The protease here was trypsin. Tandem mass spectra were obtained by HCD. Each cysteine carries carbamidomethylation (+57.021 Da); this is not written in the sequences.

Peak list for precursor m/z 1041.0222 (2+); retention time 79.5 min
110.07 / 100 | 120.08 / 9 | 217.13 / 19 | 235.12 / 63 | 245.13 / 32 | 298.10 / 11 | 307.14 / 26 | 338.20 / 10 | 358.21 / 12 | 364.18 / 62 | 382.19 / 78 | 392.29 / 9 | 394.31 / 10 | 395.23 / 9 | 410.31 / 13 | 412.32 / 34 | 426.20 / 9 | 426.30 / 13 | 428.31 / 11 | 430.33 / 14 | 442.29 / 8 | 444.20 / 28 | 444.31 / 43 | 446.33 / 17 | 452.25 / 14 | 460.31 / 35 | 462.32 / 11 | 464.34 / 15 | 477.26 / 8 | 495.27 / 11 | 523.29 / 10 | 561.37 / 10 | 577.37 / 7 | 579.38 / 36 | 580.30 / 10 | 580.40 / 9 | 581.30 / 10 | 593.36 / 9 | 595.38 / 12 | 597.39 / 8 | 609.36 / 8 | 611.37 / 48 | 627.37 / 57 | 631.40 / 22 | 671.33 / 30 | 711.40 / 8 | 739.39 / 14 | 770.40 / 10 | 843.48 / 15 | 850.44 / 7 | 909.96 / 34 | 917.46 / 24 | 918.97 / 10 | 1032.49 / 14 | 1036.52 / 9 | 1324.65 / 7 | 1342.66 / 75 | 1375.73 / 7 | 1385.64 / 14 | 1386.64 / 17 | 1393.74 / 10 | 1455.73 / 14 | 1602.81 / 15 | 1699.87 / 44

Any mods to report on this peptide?
No reportable modification.

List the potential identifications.
FPHPFLPNVDFVGGLHCK, 0.99

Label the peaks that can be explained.
307.14 y2, 444.20 y3, 671.33 y6, 770.40 y7, 917.46 y8, 1032.49 y9, 1342.66 y12, 1455.73 y13, 1602.81 y14, 1699.87 y15, 918.97 y16²⁺, 245.13 b2, 382.19 b3, 739.39 b6, 1324.65 y12-H2O, 909.96 y16-H2O²⁺, 364.18 b3-H2O, 217.13 a2, 711.40 a6, 235.12 int. PH, 298.10 int. HC, 358.21 int. PFL, 426.20 int. PNVD, 495.27 int. HPFL, 110.07 immonium H, 120.08 immonium F